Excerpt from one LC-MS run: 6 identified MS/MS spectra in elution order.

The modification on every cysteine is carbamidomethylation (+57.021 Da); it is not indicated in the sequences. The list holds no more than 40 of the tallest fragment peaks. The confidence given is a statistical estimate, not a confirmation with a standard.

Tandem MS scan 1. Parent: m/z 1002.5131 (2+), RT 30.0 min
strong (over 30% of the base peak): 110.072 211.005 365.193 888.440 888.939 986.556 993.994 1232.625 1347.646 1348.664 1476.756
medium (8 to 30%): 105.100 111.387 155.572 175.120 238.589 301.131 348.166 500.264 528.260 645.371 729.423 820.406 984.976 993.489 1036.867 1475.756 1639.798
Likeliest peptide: LNHYKDMDKEEIIAQR as its M+1 isotope (confidence 90%)
Modified residues: none | Molecular formula: C86H139N25O28S | Theoretical neutral mass: 2001.9942 Da | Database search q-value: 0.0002
What each peak is: 110.072 is immonium H; 175.120 is y1; 301.131 is int. HY; 348.166 is b3-NH3; 365.193 is b3; 500.264 is a4; 528.260 is b4; 729.423 is y6; 888.440 is y14^2; 888.939 is y14^2 isotope; 986.556 is y8; 993.489 is precursor-NH3^2; 993.994 is precursor-NH3^2 isotope; 1232.625 is y10; 1347.646 is y11; 1475.756 is y12; 1476.756 is y12 isotope

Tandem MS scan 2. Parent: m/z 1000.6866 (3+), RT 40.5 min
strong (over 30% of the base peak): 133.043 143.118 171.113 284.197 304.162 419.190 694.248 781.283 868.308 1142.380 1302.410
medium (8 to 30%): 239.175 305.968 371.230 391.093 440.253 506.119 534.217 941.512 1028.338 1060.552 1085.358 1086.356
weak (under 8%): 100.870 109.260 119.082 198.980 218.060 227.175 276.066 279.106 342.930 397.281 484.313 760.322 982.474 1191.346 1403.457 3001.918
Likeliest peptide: AVILSSEDDCDDDCTCGGCSSCDDRE as its M+2 isotope (confidence 99%)
Modified residues: only the fixed ones | Molecular formula: C109H172N34O55S5 | Theoretical neutral mass: 2997.0311 Da | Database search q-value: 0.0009
What each peak is: 133.043 is immonium C(cam); 143.118 is a2; 171.113 is b2; 218.060 is int. CG; 227.175 is int. IL; 276.066 is int. DC; 284.197 is b3; 304.162 is y2; 391.093 is int. DDC; 397.281 is b4; 419.190 is y3; 484.313 is b5; 506.119 is int. DDCD; 534.217 is y4; 694.248 is y5; 781.283 is y6; 868.308 is y7; 1028.338 is y8; 1085.358 is y9; 1086.356 is y9 isotope; 1142.380 is y10; 1302.410 is y11; 1403.457 is y12

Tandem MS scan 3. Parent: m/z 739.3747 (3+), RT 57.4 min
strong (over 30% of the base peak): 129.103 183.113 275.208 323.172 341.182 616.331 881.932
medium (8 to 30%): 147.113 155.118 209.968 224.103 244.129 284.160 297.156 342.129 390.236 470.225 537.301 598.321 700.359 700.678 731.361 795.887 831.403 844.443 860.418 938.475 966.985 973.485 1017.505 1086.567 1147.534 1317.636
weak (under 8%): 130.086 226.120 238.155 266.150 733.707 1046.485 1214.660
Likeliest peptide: (+26)-VGTGLTADCTKLEIDPEDKK (confidence 90%)
Modified residues: an acetaldehyde adduct on the N-terminus | Theoretical neutral mass: 2215.1042 Da | Error: -0.9 ppm | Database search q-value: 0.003
What each peak is: 129.103 is y1-H2O; 130.086 is y1-NH3; 147.113 is y1; 155.118 is a2; 183.113 is b2; 244.129 is int. DK; 266.150 is b3-H2O; 275.208 is y2; 284.160 is b3; 323.172 is b4-H2O; 341.182 is b4; 342.129 is int. DPE; 390.236 is y3; 470.225 is int. PEDK; 537.301 is b6-H2O; 598.321 is y5-H2O; 616.331 is y5; 731.361 is y6; 733.707 is precursor-NH3^3; 795.887 is y13^2; 831.403 is y14^2; 844.443 is y7; 881.932 is y15^2; 938.475 is y16^2; 966.985 is y17^2; 973.485 is y8; 1017.505 is y18^2; 1086.567 is y9; 1214.660 is y10

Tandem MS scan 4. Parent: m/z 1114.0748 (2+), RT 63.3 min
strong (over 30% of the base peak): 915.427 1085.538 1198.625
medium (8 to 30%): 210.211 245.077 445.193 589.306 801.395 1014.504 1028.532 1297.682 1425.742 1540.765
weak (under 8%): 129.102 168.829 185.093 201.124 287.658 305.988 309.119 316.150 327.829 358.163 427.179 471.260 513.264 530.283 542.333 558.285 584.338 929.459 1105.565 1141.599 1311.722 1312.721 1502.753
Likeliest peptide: SLDELKDGAVIAVPNDATNGAR as its M+1 isotope (confidence 99%)
Modified residues: none | Molecular formula: C93H156N28O35 | Theoretical neutral mass: 2225.1288 Da | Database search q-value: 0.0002
What each peak is: 201.124 is b2; 245.077 is int. DE; 316.150 is b3; 358.163 is int. LDE; 427.179 is b4-H2O; 445.193 is b4; 530.283 is a5; 558.285 is b5; 589.306 is y6; 801.395 is b7; 915.427 is y9; 929.459 is b9; 1014.504 is y10; 1028.532 is b10; 1085.538 is y11; 1141.599 is b11; 1198.625 is y12; 1297.682 is y13; 1311.722 is b13; 1312.721 is b13 isotope; 1425.742 is y15; 1540.765 is y16

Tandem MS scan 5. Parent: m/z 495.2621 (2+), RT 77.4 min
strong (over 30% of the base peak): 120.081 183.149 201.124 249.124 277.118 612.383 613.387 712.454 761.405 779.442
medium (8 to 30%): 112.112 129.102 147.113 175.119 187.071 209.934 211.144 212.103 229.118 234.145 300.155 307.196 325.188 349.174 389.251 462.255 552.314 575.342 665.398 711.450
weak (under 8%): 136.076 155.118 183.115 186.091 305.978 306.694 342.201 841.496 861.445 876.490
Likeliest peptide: N(deam)LGELLDSK (confidence 98%)
Modified residues: deamidation on N1 | Molecular formula: C42H72N10O17 | Theoretical neutral mass: 988.5077 Da | Error: +2.0 ppm | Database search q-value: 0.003
What each peak is: 129.102 is y1-H2O; 147.113 is y1; 201.124 is a2; 229.118 is b2; 234.145 is y2; 300.155 is int. LGE; 342.201 is int. LLD; 349.174 is y3; 462.255 is y4; 575.342 is y5; 761.405 is y7

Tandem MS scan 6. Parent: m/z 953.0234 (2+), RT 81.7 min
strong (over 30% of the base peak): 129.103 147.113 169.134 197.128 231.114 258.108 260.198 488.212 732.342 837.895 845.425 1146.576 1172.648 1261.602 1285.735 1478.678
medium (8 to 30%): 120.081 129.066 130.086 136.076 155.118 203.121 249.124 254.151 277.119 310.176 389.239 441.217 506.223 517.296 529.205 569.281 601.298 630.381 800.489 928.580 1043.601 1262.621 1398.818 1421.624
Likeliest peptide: AGEFTILEDKAVLQEIK as its M+1 isotope (confidence 99%)
Modified residues: none | Molecular formula: C86H142N20O28 | Theoretical neutral mass: 1903.0302 Da | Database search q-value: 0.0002
What each peak is: 120.081 is immonium F; 129.066 is b2; 129.103 is y1-H2O; 130.086 is y1-NH3; 147.113 is y1; 231.114 is int. FT-H2O; 249.124 is int. FT; 258.108 is b3; 260.198 is y2; 277.119 is int. EF; 389.239 is y3; 488.212 is b5-H2O; 506.223 is b5; 517.296 is y4; 601.298 is b6-H2O; 630.381 is y5; 800.489 is y7; 928.580 is y8; 1043.601 is y9; 1172.648 is y10; 1285.735 is y11; 1398.818 is y12

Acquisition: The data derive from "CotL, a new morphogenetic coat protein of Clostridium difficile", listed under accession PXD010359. The sample was prepared from Clostridioides difficile 630. The sample: strain: 630; material: spores; extract: total spore proteins, urea 8 M. Digestion of the proteins employed trypsin. MS2 spectra: HCD, acquired on Q Exactive HF.